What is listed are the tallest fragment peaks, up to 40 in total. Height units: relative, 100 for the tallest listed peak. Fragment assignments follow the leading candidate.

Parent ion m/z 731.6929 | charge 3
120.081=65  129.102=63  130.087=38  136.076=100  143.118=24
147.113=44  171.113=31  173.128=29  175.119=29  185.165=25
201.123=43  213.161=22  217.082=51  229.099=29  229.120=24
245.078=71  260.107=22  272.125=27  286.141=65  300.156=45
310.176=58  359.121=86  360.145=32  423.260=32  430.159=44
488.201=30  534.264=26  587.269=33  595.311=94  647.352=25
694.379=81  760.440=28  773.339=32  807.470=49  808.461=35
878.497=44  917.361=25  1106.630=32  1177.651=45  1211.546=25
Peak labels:
mz,ion
147.113,y1 +K
310.176,y2 +Y
423.260,y3 +L
595.311,y5 +GD
694.379,y6 +V
807.470,y7 +I
878.497,y8 +A
1106.630,y10 +DL
1177.651,y11 +A
245.078,b2 +DE
359.121,b3 +N
430.159,b4 +A
917.361,b8
129.102,y1-18
130.087,y1-17
217.082,a2
143.118,int VA-28
171.113,int VA
185.165,int IV-28
201.123,int DL-28
213.161,int IV
229.099,int PM
229.120,int DL
260.107,int MQ
272.125,int VGD
286.141,int VAD
300.156,int ADL
360.145,int PMM
488.201,int PMMQ
587.269,int PMMQV
136.076,imm. Y
Sequence: DENAPMMQVADLAIVGDLYK (prob. 99%)
PTMs: none
Calculated monoisotopic mass: 2192.0493 Da
Error: +3.4 ppm
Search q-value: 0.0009
Observed mass: 2192.057 Da

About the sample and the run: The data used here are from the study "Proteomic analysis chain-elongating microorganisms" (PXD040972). Sample conditions: organism: Clostridium kluyveri-dominated enrichment culture; material: cell pellet; medium: mineral medium. The protein sample was treated with trypsin for digestion. Recorded with HCD fragmentation (instrument: Q Exactive).